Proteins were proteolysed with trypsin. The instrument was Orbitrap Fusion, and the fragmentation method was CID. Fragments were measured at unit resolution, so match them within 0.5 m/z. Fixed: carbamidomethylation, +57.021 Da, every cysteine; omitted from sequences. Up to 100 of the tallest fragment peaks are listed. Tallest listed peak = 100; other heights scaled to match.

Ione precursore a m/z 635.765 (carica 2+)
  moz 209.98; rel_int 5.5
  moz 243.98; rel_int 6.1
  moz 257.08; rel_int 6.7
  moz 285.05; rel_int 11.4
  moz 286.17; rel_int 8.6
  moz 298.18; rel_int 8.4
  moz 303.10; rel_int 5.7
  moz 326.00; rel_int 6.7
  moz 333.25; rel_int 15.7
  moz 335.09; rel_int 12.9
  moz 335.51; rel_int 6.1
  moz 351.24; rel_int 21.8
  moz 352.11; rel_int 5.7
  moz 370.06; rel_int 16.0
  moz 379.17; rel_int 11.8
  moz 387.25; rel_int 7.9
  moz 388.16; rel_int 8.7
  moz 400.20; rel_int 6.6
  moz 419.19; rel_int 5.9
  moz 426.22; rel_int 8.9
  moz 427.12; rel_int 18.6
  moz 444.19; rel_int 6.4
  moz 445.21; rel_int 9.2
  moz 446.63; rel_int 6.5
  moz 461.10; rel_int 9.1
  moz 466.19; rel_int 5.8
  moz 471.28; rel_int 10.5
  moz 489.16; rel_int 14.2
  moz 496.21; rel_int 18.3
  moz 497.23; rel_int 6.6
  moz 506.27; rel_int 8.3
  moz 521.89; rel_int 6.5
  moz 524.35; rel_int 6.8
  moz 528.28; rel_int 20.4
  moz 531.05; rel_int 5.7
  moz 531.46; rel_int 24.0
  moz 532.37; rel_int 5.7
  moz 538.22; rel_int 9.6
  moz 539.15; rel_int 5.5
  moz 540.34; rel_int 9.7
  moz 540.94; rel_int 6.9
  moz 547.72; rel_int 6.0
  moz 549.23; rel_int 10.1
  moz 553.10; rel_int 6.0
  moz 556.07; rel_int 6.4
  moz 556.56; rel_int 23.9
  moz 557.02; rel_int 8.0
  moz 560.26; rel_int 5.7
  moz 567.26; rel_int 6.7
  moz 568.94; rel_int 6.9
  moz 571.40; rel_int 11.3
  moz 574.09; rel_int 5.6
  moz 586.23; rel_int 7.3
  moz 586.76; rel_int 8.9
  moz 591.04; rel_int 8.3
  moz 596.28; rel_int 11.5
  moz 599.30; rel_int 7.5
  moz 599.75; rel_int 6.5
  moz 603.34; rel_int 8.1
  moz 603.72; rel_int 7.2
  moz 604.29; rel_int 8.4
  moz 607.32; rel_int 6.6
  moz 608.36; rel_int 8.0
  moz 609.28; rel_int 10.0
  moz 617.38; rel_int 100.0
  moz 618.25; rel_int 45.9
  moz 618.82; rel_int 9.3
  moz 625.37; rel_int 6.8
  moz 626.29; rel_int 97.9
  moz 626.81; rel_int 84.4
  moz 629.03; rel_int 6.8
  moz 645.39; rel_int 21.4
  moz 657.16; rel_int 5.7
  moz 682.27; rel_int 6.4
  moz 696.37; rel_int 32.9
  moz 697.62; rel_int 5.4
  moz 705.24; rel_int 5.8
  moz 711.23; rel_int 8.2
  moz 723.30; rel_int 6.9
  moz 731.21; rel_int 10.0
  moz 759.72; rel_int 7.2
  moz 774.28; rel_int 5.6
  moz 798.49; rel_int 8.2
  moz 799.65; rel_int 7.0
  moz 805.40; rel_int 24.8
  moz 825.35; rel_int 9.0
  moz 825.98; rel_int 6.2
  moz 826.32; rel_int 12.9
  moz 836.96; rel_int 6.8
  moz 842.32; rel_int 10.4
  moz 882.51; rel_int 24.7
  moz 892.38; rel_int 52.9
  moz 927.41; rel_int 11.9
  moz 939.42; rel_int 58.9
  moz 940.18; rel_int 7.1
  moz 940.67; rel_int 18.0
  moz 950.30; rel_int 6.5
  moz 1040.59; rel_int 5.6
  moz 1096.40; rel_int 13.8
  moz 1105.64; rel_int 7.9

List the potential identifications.
SAGYSCNPVCR [0.99]

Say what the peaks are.
ion	m/z
y2	335.09
a4	351.24
b4	379.17
b5	466.19
y8++	528.28
y9++	557.02
b6	626.29
parent-H2O++	626.81
y5	645.39
b7-NH3	723.30
y6	805.40
y7	892.38
b10	1096.40

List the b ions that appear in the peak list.
b4, b5, b6 and b10.

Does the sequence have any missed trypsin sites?
The peptide contains none.

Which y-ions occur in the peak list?
y2, y5, y6, y7, y8 and y9.

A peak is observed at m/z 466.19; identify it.
Assignment for m/z 466.19: b5, i.e. the first 5 residues (SAGYS), charge 1+.